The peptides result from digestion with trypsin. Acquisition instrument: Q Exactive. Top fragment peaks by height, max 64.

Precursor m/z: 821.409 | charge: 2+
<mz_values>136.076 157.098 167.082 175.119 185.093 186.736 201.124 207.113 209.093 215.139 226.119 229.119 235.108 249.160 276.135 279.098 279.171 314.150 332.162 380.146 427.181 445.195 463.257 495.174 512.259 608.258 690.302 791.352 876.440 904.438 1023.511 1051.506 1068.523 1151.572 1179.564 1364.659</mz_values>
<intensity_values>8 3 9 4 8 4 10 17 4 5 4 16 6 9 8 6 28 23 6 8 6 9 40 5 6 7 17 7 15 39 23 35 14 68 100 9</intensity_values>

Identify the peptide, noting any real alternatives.
FRC[+57.0215]PETLFQPSFI (0.99)

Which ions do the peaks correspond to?
ion	m/z
y2	279.17
y4	463.26
b5	690.30
b6	791.35
b7	904.44
b8	1051.51
b9	1179.56
a7	876.44
a8	1023.51
a9	1151.57
internal PS-CO	157.10
internal PS-H2O	167.08
internal PS	185.09
internal SF-CO	207.11
internal TL	215.14
internal QP	226.12
internal SF	235.11
internal FQ	276.14
internal PSF-H2O	314.15
internal PSF	332.16

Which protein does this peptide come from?
Actin, alpha skeletal muscle (Acta1, P68134), residues 257 to 269; the same sequence is also encoded elsewhere (other genes: 4).

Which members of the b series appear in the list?
b5, b6, b7, b8 and b9.